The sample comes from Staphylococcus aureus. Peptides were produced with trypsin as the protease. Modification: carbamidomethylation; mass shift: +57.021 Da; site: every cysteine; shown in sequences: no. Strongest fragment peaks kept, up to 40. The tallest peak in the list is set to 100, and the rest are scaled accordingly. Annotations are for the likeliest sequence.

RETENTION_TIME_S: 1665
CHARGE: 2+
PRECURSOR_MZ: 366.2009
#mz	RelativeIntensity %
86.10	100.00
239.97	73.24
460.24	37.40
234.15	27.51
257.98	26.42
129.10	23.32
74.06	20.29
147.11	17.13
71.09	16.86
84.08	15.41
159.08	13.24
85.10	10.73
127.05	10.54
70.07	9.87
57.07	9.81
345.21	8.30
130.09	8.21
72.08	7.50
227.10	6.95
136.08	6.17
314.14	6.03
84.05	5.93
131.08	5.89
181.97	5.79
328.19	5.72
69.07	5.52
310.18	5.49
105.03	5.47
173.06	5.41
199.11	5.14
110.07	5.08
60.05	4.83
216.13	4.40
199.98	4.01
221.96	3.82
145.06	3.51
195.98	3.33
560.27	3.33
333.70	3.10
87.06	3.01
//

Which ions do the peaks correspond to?
* 147.11 = y(1)
* 234.15 = y(2)
* 460.24 = y(4)
* 159.08 = b(2)
* 129.10 = y(1)-H2O
* 130.09 = y(1)-NH3
* 216.13 = y(2)-H2O
* 74.06 = a(1)
* 131.08 = a(2)
* 199.11 = int PE-CO
* 227.10 = int PE
* 314.14 = int PES
* 60.05 = imm. S
* 70.07 = imm. P
* 84.05 = imm. E-H2O
* 84.08 = imm. K-NH3
* 86.10 = imm. L/I

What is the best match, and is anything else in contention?
* TGIPESK [0.99]

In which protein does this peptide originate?
Probable malate:quinone oxidoreductase 2 (mqo2, P65424), residues 255 to 261.

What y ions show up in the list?
y1, y2 and y4.

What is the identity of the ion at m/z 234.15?
The ion observed at m/z 234.15 is y(2). It represents the last 2 residues (SK), charge 1+.

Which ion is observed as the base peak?
That peak, m/z 86.10, is imm. L/I: the immonium ion of leucine or isoleucine.